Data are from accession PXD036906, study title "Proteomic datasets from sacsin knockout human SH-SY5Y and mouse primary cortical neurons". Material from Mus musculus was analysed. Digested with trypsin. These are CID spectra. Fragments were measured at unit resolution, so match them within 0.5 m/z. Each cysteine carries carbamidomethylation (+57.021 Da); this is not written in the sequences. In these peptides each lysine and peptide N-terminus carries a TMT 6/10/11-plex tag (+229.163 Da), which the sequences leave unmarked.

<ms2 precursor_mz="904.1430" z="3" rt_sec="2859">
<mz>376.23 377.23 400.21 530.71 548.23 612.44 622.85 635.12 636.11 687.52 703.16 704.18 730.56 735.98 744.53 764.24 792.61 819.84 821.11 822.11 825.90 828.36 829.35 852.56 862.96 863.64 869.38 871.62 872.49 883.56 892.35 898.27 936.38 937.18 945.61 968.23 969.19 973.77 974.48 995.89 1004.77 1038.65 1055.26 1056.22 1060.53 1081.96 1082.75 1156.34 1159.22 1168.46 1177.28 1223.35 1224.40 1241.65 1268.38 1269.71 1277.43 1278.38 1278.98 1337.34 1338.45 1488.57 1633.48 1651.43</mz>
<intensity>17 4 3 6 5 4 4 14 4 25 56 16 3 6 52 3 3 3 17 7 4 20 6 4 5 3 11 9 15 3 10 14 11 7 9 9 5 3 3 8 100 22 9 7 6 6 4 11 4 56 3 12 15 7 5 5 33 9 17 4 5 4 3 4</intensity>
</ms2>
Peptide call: GISTDKPSENPASFGESGDK
ID confidence: confident
Other contenders: none in contention
PTMs: only the fixed ones | Elemental formula: C108[13C]12H191N26[15N]3O41 | Calculated mass: 2709.4066 Da | Explained intensity: 74% | Cleavages seen: 14 of 19 | Protein: Synergin gamma (Synrg, Q5SV85) | Measured neutral mass: 2709.407 Da
Peak assignments:
376.23	y1
377.23	y1 isotope
530.71	b6^2+
548.23	y3
622.85	b8^2+
635.12	y4
636.11	y4 isotope
687.52	b9^2+
703.16	b5
704.18	b5 isotope
744.53	b10^2+
764.24	y5
792.61	b11^2+
821.11	y6
822.11	y6 isotope
825.90	y14^2+
828.36	b12^2+
871.62	b13^2+
898.27	precursor-H2O^3+
936.38	b14-H2O^2+
945.61	b14^2+
968.23	y7
969.19	y7 isotope
973.77	b15^2+
995.89	y15-NH3^2+ or y15-H2O^2+
1004.77	y15^2+
1038.65	b16^2+
1055.26	y8
1056.22	y8 isotope
1060.53	b6
1081.96	b17^2+
1156.34	y18^2+
1168.46	b19^2+
1223.35	y10
1337.34	y11
1633.48	y14-NH3